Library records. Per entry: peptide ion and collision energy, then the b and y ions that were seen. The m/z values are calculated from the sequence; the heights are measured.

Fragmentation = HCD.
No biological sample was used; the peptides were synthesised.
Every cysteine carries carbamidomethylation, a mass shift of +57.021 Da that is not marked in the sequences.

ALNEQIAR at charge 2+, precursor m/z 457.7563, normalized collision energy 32
    {175.119, 11} <y1>
    {185.128, 20} <b2>
    {244.153, 1} <y4++>
    {246.156, 13} <y2>
    {299.171, 4} <b3>
    {308.674, 1} <y5++>
    {359.240, 16} <y3>
    {365.696, 1} <y6++>
    {422.238, 1} <y7++>
    {428.214, 2} <b4>
    {487.299, 27} <y4>
    {556.273, 1} <b5>
    {616.341, 28} <y5>
    {730.384, 100} <y6>
    {843.468, 2} <y7>

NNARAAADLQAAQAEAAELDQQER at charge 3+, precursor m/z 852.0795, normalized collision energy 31
    {175.119, 28} <y1>
    {229.093, 6} <b2>
    {304.162, 16} <y2>
    {392.688, 20} <b8++>
    {432.220, 14} <y3>
    {449.230, 30} <b9++>
    {456.231, 6} <b4>
    {513.260, 72} <b10++>
    {527.268, 5} <b5>
    {548.778, 88} <b11++>
    {560.279, 64} <y4>
    {584.297, 22} <b12++>
    {598.306, 18} <b6>
    {648.326, 10} <b13++>
    {669.343, 26} <b7>
    {675.306, 75} <y5>
    {683.845, 47} <b14++>
    {748.366, 9} <b15++>
    {783.885, 6} <b16++>
    {784.370, 91} <b8>
    {788.390, 73} <y6>
    {897.454, 58} <b9>
    {917.432, 74} <y7>
    {988.469, 100} <y8>
    {1025.512, 55} <b10>
    {1059.506, 90} <y9>
    {1096.549, 36} <b11>
    {1167.587, 60} <b12>
    {1188.549, 72} <y10>
    {1190.560, 12} <b23++>
    {1259.586, 65} <y11>
    {1295.645, 18} <b13>
    {1366.682, 8} <b14>
    {1387.645, 22} <y12>
    {1458.682, 13} <y13>
    {1495.725, 5} <b15>
    {1529.719, 7} <y14>

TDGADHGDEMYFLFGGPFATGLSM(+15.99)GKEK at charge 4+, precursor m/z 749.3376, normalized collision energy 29
    {147.113, 7} <y1>
    {217.082, 5} <b2>
    {276.155, 4} <y2>
    {433.226, 2} <y8++>
    {449.662, 3} <b9++>
    {461.272, 3} <y4>
    {483.750, 2} <y9++>
    {514.926, 4} <y15+++>
    {515.183, 4} <b10++>
    {519.268, 2} <y10++>
    {552.620, 2} <y16+++>
    {592.803, 3} <y11++>
    {596.714, 11} <b11++>
    {597.226, 8} <b6>
    {608.307, 4} <y5>
    {641.329, 18} <y12++>
    {669.840, 27} <y13++>
    {670.248, 6} <b12++>
    {695.339, 9} <y6>
    {698.350, 87} <y14++>
    {726.790, 3} <b13++>
    {771.885, 100} <y15++>
    {828.427, 41} <y16++>
    {865.445, 16} <y8>
    {898.317, 11} <b9>
    {901.961, 18} <y17++>
    {966.492, 19} <y9>
    {983.493, 5} <y18++>
    {1029.358, 27} <b10>
    {1037.530, 8} <y10>
    {1192.421, 28} <b11>
    {1339.490, 18} <b12>
    {1395.694, 2} <y14>
    {1452.574, 3} <b13>